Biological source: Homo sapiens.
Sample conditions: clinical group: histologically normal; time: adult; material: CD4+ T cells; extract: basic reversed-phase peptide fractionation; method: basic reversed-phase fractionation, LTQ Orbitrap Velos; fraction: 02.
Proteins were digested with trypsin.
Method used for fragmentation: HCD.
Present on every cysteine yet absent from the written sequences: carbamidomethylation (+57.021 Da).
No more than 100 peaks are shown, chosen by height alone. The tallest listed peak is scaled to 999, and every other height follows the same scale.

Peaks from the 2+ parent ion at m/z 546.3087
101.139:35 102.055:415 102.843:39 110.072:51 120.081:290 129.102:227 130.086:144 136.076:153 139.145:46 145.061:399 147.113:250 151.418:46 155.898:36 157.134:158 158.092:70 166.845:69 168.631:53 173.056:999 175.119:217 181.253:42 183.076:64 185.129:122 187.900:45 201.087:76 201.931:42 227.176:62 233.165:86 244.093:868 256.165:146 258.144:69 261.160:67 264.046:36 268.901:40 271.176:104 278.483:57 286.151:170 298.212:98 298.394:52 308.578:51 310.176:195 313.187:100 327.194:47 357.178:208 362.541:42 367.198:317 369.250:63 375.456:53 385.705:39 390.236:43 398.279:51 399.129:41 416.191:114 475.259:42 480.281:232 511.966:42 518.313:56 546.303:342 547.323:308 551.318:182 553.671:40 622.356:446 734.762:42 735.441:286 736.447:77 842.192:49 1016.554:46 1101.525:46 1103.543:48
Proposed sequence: (+43.01)-EALLAALGYK
How sure: 0.99
PTMs: carbamylation on the N-terminus
Calculated mass: 1090.6023 Da
Precursor error: +0.5 ppm
Intensity explained: 64%
Cleavages seen: 9 of 9
Observed mass: 1090.603 Da
Peak labels:
E immonium 102.055
y_1-H2O 129.102
y_1-NH3 130.086
Y immonium 136.076
a_1 145.061
y_1 147.113
int(AL-CO) 157.134
b_1 173.056
int(AL) 185.129
int(LL) 227.176
b_2 244.093
int(LAA) 256.165
int(ALL) 298.212
y_2 310.176
int(AALG) 313.187
b_3 357.178
y_3 367.198
int(ALLA) 369.250
y_4 480.281
y_5 551.318
y_6 622.356
y_7 735.441
y_7 M+1 736.447